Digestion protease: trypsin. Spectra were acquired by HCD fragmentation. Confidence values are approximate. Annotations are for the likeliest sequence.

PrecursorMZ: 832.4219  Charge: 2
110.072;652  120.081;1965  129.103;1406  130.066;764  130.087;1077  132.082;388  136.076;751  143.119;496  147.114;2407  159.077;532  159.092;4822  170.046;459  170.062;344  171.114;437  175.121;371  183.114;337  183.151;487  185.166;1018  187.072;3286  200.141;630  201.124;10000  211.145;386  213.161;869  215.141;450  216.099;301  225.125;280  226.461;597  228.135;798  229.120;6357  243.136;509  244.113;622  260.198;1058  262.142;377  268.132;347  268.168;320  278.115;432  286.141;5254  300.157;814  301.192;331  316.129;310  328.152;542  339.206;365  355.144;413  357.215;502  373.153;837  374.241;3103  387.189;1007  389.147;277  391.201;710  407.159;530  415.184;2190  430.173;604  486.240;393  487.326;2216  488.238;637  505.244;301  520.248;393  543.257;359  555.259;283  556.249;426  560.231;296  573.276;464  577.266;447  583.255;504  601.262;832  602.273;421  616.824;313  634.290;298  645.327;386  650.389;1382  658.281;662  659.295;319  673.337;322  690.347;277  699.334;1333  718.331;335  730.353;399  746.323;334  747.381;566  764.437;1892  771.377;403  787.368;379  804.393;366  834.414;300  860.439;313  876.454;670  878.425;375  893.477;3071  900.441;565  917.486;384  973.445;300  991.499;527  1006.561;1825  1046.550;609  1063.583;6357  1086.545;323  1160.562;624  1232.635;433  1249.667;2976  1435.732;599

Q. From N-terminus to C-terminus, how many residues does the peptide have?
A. Number of residues: 14.

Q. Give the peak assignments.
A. {"147.114": "y1", "260.198": "y2", "374.241": "y3", "487.326": "y4", "650.389": "y5", "764.437": "y6", "893.477": "y7", "1006.561": "y8", "1063.583": "y9", "1249.667": "y10", "1435.732": "y12", "229.120": "b2", "286.141": "b3", "415.184": "b4", "601.262": "b5", "658.281": "b6", "771.377": "b7", "129.103": "y1-H2O", "130.087": "y1-NH3", "357.215": "y3-NH3", "876.454": "y7-NH3", "1046.550": "y9-NH3", "1232.635": "y10-NH3", "616.824": "y10-NH3++", "268.132": "b3-H2O", "583.255": "b5-H2O", "201.124": "a2", "387.189": "a4", "143.119": "internal LG-CO", "159.077": "internal GE-CO", "171.114": "internal LG", "187.072": "internal GE", "200.141": "internal LN-CO", "215.141": "internal LE-CO", "225.125": "internal LE-H2O", "228.135": "internal LN", "243.136": "internal LE", "278.115": "internal NY", "300.157": "internal LGE", "316.129": "internal EW", "355.144": "internal GEW-H2O", "373.153": "internal GEW", "389.147": "internal ENY-H2O", "391.201": "internal NYL", "407.159": "internal ENY", "430.173": "internal GEWG", "486.240": "internal LGEW", "505.244": "internal NYLN", "136.076": "imm. Y", "159.092": "imm. W"}

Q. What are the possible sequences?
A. DLGEWGLENYLNIK [secure]